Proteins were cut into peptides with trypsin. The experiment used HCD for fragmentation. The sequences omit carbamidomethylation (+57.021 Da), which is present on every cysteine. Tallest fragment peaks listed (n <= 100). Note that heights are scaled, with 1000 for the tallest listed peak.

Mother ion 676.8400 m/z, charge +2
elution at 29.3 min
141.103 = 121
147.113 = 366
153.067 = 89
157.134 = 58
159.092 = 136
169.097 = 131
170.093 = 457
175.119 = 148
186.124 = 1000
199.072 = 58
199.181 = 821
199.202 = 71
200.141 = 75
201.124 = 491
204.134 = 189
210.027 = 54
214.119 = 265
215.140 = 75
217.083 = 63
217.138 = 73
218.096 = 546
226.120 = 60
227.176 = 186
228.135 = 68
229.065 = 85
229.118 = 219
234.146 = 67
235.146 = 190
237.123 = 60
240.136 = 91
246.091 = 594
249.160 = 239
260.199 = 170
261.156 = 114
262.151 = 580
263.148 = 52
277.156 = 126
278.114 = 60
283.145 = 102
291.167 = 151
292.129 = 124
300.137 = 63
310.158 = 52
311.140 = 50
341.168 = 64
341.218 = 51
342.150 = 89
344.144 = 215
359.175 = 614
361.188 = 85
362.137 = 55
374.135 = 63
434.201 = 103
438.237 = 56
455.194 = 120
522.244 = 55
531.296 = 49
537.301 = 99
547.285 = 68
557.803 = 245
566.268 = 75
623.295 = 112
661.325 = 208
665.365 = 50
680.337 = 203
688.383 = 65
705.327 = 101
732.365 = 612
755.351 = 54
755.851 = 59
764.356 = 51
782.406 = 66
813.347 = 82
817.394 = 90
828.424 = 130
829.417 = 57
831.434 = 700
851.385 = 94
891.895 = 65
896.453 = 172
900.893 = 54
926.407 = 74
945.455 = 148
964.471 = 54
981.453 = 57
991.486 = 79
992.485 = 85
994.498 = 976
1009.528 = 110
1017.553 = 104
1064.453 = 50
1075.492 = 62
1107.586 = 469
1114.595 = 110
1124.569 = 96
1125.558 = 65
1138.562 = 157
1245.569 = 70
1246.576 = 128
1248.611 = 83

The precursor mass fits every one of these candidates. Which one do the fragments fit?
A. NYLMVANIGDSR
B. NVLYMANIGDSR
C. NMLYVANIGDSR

C; NMLYVANIGDSR. Matched b and y fragment ions: 9 for A, 7 for B and 12 for C.

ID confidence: 0.99
Annotation: 175.119 is y1 | 218.096 is a2 | 229.065 is b2-NH3 | 246.091 is b2 | 262.151 is y2 | 341.168 is b3-H2O | 342.150 is b3-NH3 | 359.175 is b3 | 434.201 is y4 | 522.244 is b4 | 547.285 is y5 | 661.325 is y6 | 732.365 is y7 | 831.434 is y8 | 994.498 is y9 | 1107.586 is y10